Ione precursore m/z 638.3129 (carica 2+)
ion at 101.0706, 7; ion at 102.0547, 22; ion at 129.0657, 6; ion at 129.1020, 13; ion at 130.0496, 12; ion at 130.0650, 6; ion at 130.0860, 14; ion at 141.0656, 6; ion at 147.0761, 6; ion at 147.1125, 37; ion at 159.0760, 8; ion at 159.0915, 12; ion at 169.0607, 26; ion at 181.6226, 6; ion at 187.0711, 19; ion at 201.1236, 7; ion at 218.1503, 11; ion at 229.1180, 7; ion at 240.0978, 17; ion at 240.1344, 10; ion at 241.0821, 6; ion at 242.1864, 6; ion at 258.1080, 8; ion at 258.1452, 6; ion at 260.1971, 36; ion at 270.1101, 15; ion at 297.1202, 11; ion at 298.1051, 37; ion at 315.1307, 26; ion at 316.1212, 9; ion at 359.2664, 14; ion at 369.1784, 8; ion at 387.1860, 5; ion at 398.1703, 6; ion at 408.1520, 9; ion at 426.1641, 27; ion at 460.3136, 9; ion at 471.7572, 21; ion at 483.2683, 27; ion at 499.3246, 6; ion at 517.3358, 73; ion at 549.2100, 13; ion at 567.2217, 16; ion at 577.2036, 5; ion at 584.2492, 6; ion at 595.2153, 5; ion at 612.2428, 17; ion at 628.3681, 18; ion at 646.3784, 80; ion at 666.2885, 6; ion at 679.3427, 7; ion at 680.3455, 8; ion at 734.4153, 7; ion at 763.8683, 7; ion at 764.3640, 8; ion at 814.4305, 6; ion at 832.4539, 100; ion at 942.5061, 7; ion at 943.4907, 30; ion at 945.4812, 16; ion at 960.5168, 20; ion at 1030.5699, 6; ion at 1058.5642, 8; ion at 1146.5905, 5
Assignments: 147.1125 -> y1 +K, 260.1971 -> y2 +L, 359.2664 -> y3 +V, 460.3136 -> y4 +T, 517.3358 -> y5 +G, 646.3784 -> y6 +E, 832.4539 -> y7 +W, 960.5168 -> y8 +Q, 1146.5905 -> y10 +GE, 187.0711 -> b2 +EG, 129.1020 -> y1-H2O, 130.0860 -> y1-NH3, 242.1864 -> y2-H2O, 499.3246 -> y5-H2O, 628.3681 -> y6-H2O, 942.5061 -> y8-H2O, 943.4907 -> y8-NH3, 471.7572 -> y8-H2O++, 169.0607 -> b2-H2O, 298.1051 -> b3-H2O, 426.1641 -> b4-H2O, 612.2428 -> b5-H2O, 102.0547 -> a1, 159.0760 -> a2, 201.1236 -> int. TV, 240.0978 -> int. EQ-H2O, 240.1344 -> int. GTV-H2O, 258.1080 -> int. EQ, 258.1452 -> int. GTV, 297.1202 -> int. GEQ-H2O, 315.1307 -> int. GEQ, 387.1860 -> int. EGTV, 101.0706 -> imm(Q), 159.0915 -> imm(W)
Top candidate: EGEQWEGTVLK (99%)
Modifications: none; Elemental formula: C56H86N14O20; Theoretical neutral mass: 1274.6143 Da; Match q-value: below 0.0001; Taxon: Arabidopsis thaliana; Precursor neutral mass: 1274.611 Da

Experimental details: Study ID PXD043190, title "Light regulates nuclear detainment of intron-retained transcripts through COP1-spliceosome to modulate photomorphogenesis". Sample source (organism): Arabidopsis thaliana. The sample: genotype: DCS1 overexpression (YFP tag); treatment: immunoprecipitation bait DCS1 (YFP tag). Enzyme: trypsin. How were the spectra acquired? On Orbitrap Fusion, using HCD.